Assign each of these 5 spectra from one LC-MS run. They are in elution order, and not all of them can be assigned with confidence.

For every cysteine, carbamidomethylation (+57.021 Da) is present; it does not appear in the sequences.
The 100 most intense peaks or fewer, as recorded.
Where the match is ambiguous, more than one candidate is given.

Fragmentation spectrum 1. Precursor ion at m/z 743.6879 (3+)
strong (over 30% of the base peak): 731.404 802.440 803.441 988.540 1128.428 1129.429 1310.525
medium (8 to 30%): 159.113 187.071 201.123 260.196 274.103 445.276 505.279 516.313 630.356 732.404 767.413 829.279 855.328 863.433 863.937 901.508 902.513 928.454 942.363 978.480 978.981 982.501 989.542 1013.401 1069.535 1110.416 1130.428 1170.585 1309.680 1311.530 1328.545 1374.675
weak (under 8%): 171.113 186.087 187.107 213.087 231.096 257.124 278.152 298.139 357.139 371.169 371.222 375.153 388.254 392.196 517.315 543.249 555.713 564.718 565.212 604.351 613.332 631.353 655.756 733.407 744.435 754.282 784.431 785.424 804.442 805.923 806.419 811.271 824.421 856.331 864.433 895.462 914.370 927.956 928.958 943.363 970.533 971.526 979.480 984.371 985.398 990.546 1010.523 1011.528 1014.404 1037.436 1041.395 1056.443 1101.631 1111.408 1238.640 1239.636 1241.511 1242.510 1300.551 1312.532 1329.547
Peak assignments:
260.20 y2 +IK
388.25 y3 +Q
445.28 y4 +G
516.31 y5 +A
630.36 y6 +N
731.40 y7 +T
802.44 y8 +A
901.51 y9 +V
988.54 y10 +S
1101.63 y11 +I
1238.64 y12 +D[Cation:Na]
1309.68 y13 +A
805.92 y16++ +STI
863.43 y17++ +D
927.96 y18++ +E
978.48 y19++ +T
274.10 b3 +SGE
375.15 b4 +T
1128.43 b11
1241.51 b12 +I
1328.55 b13 +S
613.33 y6-NH3
784.43 y8-H2O
970.53 y10-H2O
357.14 b4-H2O
1110.42 b11-H2O
1310.53 b13-H2O
1300.55 a13
159.11 int. SV-CO
171.11 int. VA
186.09 int. NA
187.07 int. GE
187.11 int. SV
201.12 int. IS
213.09 int. ET-H2O
231.10 int. ET
257.12 int. AGQ
371.17 int. NAGQ
517.32 y5 13C
732.40 y7 13C
733.41 y7 13C2
803.44 y8 13C
804.44 y8 13C2
806.42 y16++ 13C
863.94 y17++ 13C
864.43 y17++ 13C2
902.51 y9 13C
928.45 y18++ 13C
928.96 y18++ 13C2
978.98 y19++ 13C
979.48 y19++ 13C2
989.54 y10 13C
990.55 y10 13C2
1129.43 b11 13C
1130.43 b11 13C2
1239.64 y12 13C
1242.51 b12 13C
1311.53 b13-H2O 13C
1312.53 b13-H2O 13C2
1329.55 b13 13C
Sequences that fit:
#1 SGETEDSTIADISVATNAGQIK with a sodium ion in place of a proton (+21.982 Da) (unlocalised), probable
From protein: Enolase (eno, Q8DTS9)

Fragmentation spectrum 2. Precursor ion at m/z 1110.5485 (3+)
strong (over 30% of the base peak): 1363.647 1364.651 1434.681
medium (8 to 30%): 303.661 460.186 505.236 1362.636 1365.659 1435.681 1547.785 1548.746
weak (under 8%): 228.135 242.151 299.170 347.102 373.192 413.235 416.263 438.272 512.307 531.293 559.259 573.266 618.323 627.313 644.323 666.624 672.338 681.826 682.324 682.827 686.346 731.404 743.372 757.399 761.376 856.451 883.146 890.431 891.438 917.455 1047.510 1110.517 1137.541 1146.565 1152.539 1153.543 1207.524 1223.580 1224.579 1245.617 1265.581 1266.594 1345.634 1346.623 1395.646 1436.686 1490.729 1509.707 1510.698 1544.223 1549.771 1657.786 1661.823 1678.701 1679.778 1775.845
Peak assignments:
890.43 y8
1265.58 y11 +PYD
1362.64 y12 +P
681.83 y12++
1509.71 y13 +F
242.15 b2 +IQ
1363.65 b23++
1345.63 y12-NH3
1775.85 y15-H2O
1490.73 y25-H2O++
917.46 b8-NH3
1245.62 b21-H2O++
682.32 y12++ 13C
682.83 y12++ 13C2
891.44 y8 13C
1266.59 y11 13C
1510.70 y13 13C
Sequences that fit:
#1 IQSYDLTILEDNKHFFPPYDASMVVNNR at M+3, possible

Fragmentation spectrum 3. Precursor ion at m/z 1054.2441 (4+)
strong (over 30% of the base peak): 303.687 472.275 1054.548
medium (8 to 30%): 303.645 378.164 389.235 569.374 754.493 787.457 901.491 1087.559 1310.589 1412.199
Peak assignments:
389.24 y3 +ELK
787.46 y7
901.49 y8 +N
1087.56 y9 +W
Sequences that fit:
#1 LDMDEEIAYIKEQM[Oxidation]GDNSAIAQEEEKEWNPTTVELK at M+1, unlikely
#2 LDM[Oxidation]DEEIAYIKEQMGDNSAIAQEEEKEWNPTTVELK at M+1, unlikely
The site of the modification is ambiguous.

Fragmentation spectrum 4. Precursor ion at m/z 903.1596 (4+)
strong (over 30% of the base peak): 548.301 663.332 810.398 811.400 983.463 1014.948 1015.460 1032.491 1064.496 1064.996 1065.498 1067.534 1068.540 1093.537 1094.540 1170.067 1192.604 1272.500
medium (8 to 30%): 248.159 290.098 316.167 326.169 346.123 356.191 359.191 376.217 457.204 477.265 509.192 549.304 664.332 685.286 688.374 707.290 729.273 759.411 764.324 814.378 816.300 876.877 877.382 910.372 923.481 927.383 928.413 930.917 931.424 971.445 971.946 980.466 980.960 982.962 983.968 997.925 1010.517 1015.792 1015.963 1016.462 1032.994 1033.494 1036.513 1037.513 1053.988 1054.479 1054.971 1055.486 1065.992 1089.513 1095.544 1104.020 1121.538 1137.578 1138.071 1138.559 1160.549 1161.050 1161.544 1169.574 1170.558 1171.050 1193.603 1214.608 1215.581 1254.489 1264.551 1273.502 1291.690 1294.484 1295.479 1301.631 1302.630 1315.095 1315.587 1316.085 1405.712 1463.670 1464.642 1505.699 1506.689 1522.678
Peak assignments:
248.16 y2 +TK
376.22 y3 +Q
477.27 y4 +T
548.30 y5 +A
663.33 y6 +D
810.40 y7 +F
923.48 y8 +L
1010.52 y9 +S
1067.53 y10 +G
1214.61 y11 +F
1301.63 y12 +S
1505.70 y14 +GM[Oxidation]
971.45 y18++
1014.95 y19++ +S
1064.50 y20++ +V
1169.57 y22++ +PI
457.20 b5
707.29 b7 +SY
764.32 b8 +G
927.38 b9 +Y
1272.50 b12 +TED
359.19 y3-NH3
982.96 y19-CH4SO++
1032.49 y20-CH4SO++
1160.55 y22-H2O++
910.37 b9-NH3
1254.49 b12-H2O
1464.64 b14-H2O
326.17 int. DPI
346.12 int. TED
549.30 y5 13C
664.33 y6 13C
811.40 y7 13C
971.95 y18++ 13C
983.46 y19-CH4SO++ 13C
983.97 y19-CH4SO++ 13C2
1032.99 y20-CH4SO++ 13C
1033.49 y20-CH4SO++ 13C2
1065.00 y20++ 13C
1065.50 y20++ 13C2
1065.99 y20++ 13C3
1068.54 y10 13C
1161.05 y22-H2O++ 13C
1161.54 y22-H2O++ 13C2
1170.07 y22++ 13C
1273.50 b12 13C
1302.63 y12 13C
Sequences that fit:
#1 AAANESYGYTEDPIVSSDIVGM[Oxidation]SFGSLFDATQTK with a sodium ion in place of a proton (+21.982 Da); the site is not settled, probable
From protein: Glyceraldehyde-3-phosphate dehydrogenase (gapC, Q8DVV3)

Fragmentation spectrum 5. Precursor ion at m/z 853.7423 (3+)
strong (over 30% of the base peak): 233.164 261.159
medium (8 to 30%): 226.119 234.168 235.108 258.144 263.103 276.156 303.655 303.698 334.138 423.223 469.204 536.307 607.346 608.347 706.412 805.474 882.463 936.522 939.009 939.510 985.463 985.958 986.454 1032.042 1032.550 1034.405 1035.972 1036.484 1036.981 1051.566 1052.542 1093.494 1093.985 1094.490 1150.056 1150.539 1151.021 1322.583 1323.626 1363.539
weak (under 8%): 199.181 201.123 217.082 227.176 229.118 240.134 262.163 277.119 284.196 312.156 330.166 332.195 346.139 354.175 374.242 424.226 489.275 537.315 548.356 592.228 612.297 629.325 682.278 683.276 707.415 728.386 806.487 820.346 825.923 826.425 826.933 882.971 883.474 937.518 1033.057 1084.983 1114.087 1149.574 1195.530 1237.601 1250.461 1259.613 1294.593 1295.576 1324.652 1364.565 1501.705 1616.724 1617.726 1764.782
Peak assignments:
276.16 y2 +EK
423.22 y3 +F
536.31 y4 +L
607.35 y5 +A
706.41 y6 +V
805.47 y7 +V
936.52 y8 +M
1259.61 y10 +WD[Cation:Na]
1501.71 y13 +GGQ
1616.72 y14 +D
985.46 y17++ +PQQ
1035.97 y18++ +T
1093.49 y19++ +D
261.16 b2 +FL
374.24 b3 +L
489.28 b4 +D
258.14 y2-H2O
1084.98 y19-NH3++
233.16 a2
199.18 int. LL-CO
201.12 int. LD-CO
217.08 int. DT
226.12 int. PQ
227.18 int. LL
229.12 int. LD
277.12 int. FE
284.20 int. VAL
312.16 int. LDT-H2O
330.17 int. LDT
332.20 int. ALF
354.18 int. PQQ
469.20 int. PQQD
234.17 a2 13C
262.16 b2 13C
424.23 y3 13C
537.32 y4 13C
608.35 y5 13C
707.42 y6 13C
937.52 y8 13C
985.96 y17++ 13C
986.45 y17++ 13C2
1617.73 y14 13C
Sequences that fit:
#1 FLLDTPQQDGGQWDMVVALFEK, carrying a sodium ion in place of a proton (+21.982 Da) at an undetermined site, probable
From protein: Aminopeptidase (pepC, A0AAX1K125)

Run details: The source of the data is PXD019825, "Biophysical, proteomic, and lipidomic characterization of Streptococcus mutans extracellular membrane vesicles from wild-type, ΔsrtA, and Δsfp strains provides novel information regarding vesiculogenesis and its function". Organism: Streptococcus mutans serotype C. Conditions of this sample: material: cytoplasmic membrane; medium: Terleckyj defined medium; genotype: wild type. The protease used was trypsin. Spectrometer: Q Exactive HF.